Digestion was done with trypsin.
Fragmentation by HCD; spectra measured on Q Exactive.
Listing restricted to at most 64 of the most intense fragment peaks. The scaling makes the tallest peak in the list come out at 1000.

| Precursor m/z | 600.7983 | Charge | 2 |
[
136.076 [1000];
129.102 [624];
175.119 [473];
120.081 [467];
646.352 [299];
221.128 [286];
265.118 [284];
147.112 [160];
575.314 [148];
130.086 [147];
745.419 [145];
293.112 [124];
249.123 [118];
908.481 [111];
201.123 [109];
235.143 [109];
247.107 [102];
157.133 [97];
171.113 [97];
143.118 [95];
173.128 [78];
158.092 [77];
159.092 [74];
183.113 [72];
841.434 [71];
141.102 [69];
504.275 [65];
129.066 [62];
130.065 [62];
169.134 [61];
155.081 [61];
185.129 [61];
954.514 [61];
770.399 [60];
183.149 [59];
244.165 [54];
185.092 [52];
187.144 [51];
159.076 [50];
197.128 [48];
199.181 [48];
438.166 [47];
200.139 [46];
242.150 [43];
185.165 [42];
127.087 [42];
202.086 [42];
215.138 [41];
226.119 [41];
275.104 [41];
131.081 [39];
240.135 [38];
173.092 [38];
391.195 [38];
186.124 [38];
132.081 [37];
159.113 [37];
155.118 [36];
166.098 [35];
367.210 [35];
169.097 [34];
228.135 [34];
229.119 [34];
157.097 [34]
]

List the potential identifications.
#1 EYYVAALTDR 0.99

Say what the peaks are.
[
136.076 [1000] immonium Y;
129.102 [624] unknown;
175.119 [473] y1;
120.081 [467] unknown;
646.352 [299] y6;
221.128 [286] unknown;
265.118 [284] a2;
147.112 [160] unknown;
575.314 [148] y5;
130.086 [147] unknown;
745.419 [145] y7;
293.112 [124] b2;
249.123 [118] unknown;
908.481 [111] y8;
201.123 [109] unknown;
235.143 [109] unknown;
247.107 [102] unknown;
157.133 [97] unknown;
171.113 [97] unknown;
143.118 [95] unknown;
173.128 [78] unknown;
158.092 [77] y1-NH3;
159.092 [74] unknown;
183.113 [72] unknown;
841.434 [71] unknown;
141.102 [69] unknown;
504.275 [65] y4;
129.066 [62] unknown;
130.065 [62] unknown;
169.134 [61] unknown;
155.081 [61] unknown;
185.129 [61] unknown;
954.514 [61] unknown;
770.399 [60] unknown;
183.149 [59] unknown;
244.165 [54] unknown;
185.092 [52] unknown;
187.144 [51] unknown;
159.076 [50] unknown;
197.128 [48] unknown;
199.181 [48] unknown;
438.166 [47] b3-H2O;
200.139 [46] unknown;
242.150 [43] internal VAA;
185.165 [42] unknown;
127.087 [42] unknown;
202.086 [42] unknown;
215.138 [41] unknown;
226.119 [41] unknown;
275.104 [41] b2-H2O;
131.081 [39] unknown;
240.135 [38] unknown;
173.092 [38] unknown;
391.195 [38] y3;
186.124 [38] unknown;
132.081 [37] unknown;
159.113 [37] unknown;
155.118 [36] unknown;
166.098 [35] unknown;
367.210 [35] unknown;
169.097 [34] unknown;
228.135 [34] unknown;
229.119 [34] unknown;
157.097 [34] unknown
]

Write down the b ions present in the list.
b2.